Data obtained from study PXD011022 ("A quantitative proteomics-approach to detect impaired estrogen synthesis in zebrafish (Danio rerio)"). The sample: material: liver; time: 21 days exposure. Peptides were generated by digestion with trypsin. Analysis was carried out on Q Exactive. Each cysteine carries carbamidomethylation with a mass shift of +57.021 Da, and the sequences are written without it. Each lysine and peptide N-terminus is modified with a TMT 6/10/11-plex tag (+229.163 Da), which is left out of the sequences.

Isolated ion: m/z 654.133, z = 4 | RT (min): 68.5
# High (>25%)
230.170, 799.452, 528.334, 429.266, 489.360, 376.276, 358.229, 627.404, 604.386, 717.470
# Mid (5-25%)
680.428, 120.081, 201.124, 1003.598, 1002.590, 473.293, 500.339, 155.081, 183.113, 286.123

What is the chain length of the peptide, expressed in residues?
A total of 18 residues.

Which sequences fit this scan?
QAVVGDINIDKPGMIDLK
Reliability: almost certain, 99%

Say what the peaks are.
intact tag = 230.170; b6 = 799.452; b3 = 528.334; b2 = 429.266; y2 = 489.360; y1 = 376.276; b1 = 358.229; b4 = 627.404; y3 = 604.386; y4 = 717.470; y8++ = 680.428; y7 isotope = 1003.598; y7 = 1002.590; int. DK = 473.293; a3 = 500.339; int. PG = 155.081; int. PGM = 286.123

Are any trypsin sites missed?
No missed cleavages.